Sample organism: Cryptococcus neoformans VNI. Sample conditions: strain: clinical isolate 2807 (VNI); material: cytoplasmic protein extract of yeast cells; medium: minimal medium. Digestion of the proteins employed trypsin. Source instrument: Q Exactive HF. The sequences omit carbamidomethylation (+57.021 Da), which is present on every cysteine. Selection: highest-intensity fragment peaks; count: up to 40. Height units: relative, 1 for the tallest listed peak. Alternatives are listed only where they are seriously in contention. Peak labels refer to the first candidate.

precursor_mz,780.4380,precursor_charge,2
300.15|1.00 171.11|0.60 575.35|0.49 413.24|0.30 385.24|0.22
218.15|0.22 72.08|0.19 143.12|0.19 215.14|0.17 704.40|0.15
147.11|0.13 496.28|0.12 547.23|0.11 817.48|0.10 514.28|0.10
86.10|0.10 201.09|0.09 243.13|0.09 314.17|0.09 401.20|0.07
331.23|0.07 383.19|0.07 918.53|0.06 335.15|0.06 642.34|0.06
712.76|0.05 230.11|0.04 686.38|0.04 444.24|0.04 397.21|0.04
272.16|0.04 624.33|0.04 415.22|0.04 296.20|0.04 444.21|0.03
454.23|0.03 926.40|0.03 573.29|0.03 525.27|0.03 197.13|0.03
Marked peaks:
y1+ +K 147.11
y2+ +A 218.15
y3+ +L 331.23
y5+ +PF 575.35
y6+ +E 704.40
y7+ +L 817.48
y8+ +T 918.53
b2+ +VA 171.11
b3+ +E 300.15
b4+ +I 413.24
b5+ +T 514.28
b6+ +Q 642.34
y6-H2O+ 686.38
b5-H2O+ 496.28
b6-H2O+ 624.33
a2+ 143.12
a3+ 272.16
a4+ 385.24
internal IT-H2O 197.13
internal AE 201.09
internal IT 215.14
internal TQ 230.11
internal EI 243.13
internal AEI 314.17
internal AEIT 415.22
internal ITQT 444.24
Imm-V 72.08
Imm-L/I 86.10
Peptide candidates: {"VAEITQTLEPFLAK": "99%"}
Modifications: none; Precursor error: +0.5 ppm; Explained intensity: 89%; Organism: Cryptococcus neoformans